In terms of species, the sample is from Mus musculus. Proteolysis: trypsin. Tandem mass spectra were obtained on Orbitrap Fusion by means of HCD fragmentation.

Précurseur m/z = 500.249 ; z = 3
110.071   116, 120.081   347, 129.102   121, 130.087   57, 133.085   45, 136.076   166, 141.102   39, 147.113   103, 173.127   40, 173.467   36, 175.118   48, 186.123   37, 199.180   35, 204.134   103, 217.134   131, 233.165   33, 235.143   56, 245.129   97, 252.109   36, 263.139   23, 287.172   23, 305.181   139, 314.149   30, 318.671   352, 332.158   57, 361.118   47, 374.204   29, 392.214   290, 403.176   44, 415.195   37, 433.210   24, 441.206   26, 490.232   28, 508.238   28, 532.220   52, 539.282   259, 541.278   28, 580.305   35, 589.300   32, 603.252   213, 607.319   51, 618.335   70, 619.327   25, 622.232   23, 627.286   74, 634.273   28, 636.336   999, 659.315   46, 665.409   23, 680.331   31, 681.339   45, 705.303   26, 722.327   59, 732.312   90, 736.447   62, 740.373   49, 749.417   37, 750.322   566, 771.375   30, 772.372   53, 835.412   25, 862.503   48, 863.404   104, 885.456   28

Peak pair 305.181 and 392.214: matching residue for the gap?
Spacing 87.033 -> serine (S), residue mass 87.032.

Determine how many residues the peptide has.
12 residues long.

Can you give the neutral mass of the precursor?
1497.725 Da, which is the difference m/z − 1.00728 multiplied by 3.

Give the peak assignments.
147.113 y1 +K
204.134 y2 +G
305.181 y3 +T
392.214 y4 +S
539.282 y5 +F
636.336 y6 +P
318.671 y6++
749.417 y7 +L
403.176 b2 +K(gg)C(cam)
532.220 b3 +E
603.252 b4 +A
750.322 b5 +F
863.404 b6 +L
129.102 y1-H2O
130.087 y1-NH3
186.123 y2-H2O
287.172 y3-H2O
374.204 y4-H2O
732.312 b5-H2O
722.327 a5
835.412 a6
217.134 int. PF-CO
245.129 int. PF
314.149 int. PFS-H2O
332.158 int. PFS
361.118 int. C(cam)EA
433.210 int. PFST
490.232 int. PFSTG
120.081 immonium F

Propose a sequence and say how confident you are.
K(gg)C(cam)EAFLPFSTGK (confidence 0.99)